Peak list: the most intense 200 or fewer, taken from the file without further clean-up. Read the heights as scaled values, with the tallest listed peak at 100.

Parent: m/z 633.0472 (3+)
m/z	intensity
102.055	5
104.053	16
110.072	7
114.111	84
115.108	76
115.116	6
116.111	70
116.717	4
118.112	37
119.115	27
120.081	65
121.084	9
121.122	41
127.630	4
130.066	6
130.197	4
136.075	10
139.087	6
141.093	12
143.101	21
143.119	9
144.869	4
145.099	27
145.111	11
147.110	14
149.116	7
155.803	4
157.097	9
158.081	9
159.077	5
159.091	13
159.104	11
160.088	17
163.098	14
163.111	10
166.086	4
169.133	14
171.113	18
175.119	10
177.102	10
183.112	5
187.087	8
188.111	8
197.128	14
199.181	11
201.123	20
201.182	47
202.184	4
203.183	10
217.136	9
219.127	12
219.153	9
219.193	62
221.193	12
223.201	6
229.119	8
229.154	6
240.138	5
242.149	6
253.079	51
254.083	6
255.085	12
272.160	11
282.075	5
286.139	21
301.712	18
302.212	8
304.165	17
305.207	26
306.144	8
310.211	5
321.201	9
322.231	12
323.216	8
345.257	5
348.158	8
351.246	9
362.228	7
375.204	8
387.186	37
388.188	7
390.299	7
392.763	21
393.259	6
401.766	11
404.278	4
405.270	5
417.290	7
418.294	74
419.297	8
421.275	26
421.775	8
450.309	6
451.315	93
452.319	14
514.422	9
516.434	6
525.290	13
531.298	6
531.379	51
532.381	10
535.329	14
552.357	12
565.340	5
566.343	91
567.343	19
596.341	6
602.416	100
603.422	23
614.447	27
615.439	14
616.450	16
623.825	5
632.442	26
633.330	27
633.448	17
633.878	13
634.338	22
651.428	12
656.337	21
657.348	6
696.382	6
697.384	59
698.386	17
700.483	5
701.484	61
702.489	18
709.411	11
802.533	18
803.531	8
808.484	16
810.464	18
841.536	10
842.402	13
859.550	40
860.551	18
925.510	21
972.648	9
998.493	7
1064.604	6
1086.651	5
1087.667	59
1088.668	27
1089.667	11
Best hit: [iTRAQ8plex]-LLAVTGLDLMDK[iTRAQ8plex] (prob. 99%)
Mods: an iTRAQ 8-plex tag on the N-terminus and an iTRAQ 8-plex tag on K12; Molecular formula: C71[13C]14H149N19[15N]2O24S; Calculated mass: 1896.1215 Da; Cleavages seen: 11 of 11; Protein match: Fibronectin type-III domain-containing protein (C7M84_009145, A0A3R7PHX2); Neutral mass: 1896.120 Da; Order not shown by the fragments: none
Fragment assignments: 104.053 -> immonium M | 114.111 -> reporter ion | 115.108 -> reporter ion | 115.116 -> reporter ion | 116.111 -> reporter ion | 118.112 -> reporter ion | 119.115 -> reporter ion | 121.122 -> reporter ion | 272.160 -> internal-AVT | 286.139 -> internal-GLD | 387.186 -> internal-TGLD | 388.188 -> internal-TGLD M+1 | 390.299 -> a1 | 418.294 -> b1 | 419.297 -> b1 M+1 | 451.315 -> y1 | 452.319 -> y1 M+1 | 531.379 -> b2 | 532.381 -> b2 M+1 | 566.343 -> y2 | 567.343 -> y2 M+1 | 602.416 -> b3 | 603.422 -> b3 M+1 | 697.384 -> y3 | 698.386 -> y3 M+1 | 701.484 -> b4 | 702.489 -> b4 M+1 | 802.533 -> b5 | 803.531 -> b5 M+1 | 810.464 -> y4 | 841.536 -> b6-18 | 859.550 -> b6 | 860.551 -> b6 M+1 | 972.648 -> b7 | 1087.667 -> b8 | 1088.668 -> b8 M+1 | 1089.667 -> b8 M+2

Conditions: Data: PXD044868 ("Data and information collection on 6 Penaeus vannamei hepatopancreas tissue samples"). Organism: Penaeus vannamei. Experimental condition: material: hepatopancreas; treatment: white spot syndrome virus infection; time: 12 h post infection. The proteins had been digested by trypsin. MS/MS acquired on Q Exactive HF.